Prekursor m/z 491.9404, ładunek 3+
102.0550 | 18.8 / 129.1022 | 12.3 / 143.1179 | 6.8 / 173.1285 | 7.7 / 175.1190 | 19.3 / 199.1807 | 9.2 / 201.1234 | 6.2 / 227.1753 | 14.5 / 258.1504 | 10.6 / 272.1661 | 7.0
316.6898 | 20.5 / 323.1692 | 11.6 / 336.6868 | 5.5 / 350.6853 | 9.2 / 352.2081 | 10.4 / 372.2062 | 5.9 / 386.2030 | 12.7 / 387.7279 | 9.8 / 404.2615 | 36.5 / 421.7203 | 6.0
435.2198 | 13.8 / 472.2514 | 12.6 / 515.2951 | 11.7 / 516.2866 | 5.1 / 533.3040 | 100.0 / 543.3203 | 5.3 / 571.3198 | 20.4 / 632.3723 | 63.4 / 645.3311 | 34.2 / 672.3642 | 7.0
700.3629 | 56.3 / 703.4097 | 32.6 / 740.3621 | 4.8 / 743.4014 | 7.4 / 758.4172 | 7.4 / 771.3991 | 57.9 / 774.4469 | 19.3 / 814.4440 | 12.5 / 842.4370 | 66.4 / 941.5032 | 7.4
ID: SIRDVEAAVETKR, probability 99%
Chemical formula: C61H108N20O22 | Monoisotopic mass: 1472.7947 Da | Cleavages seen: 9 of 12 | Organism: Akkermansia muciniphila | Order not fixed by the main ion series: S1-I2, R3-D4, T11-K12
Annotation: 102.0550 [Imm-E], 173.1285 [a2], 175.1190 [y1], 201.1234 [b2], 258.1504 [y4-H2O(2+)], 316.6898 [y5(2+)], 350.6853 [b6(2+)], 352.2081 [y6(2+)], 386.2030 [b7(2+)], 387.7279 [y7(2+)], 404.2615 [y3], 421.7203 [b8(2+)], 472.2514 [b4], 515.2951 [y4-H2O], 533.3040 [y4], 571.3198 [b5], 632.3723 [y5], 672.3642 [a6], 700.3629 [b6], 703.4097 [y6], 743.4014 [a7], 771.3991 [b7], 774.4469 [y7], 814.4440 [a8], 842.4370 [b8], 941.5032 [b9]

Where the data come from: Origin (species): Akkermansia muciniphila ATCC BAA-835. Conditions of this sample: strain: MucT (ATCC BAA-835); material: cells; medium: basal medium; treatment: vehicle control; time: 21 h. Digested with trypsin. Measured on Orbitrap Exploris 480 (HCD).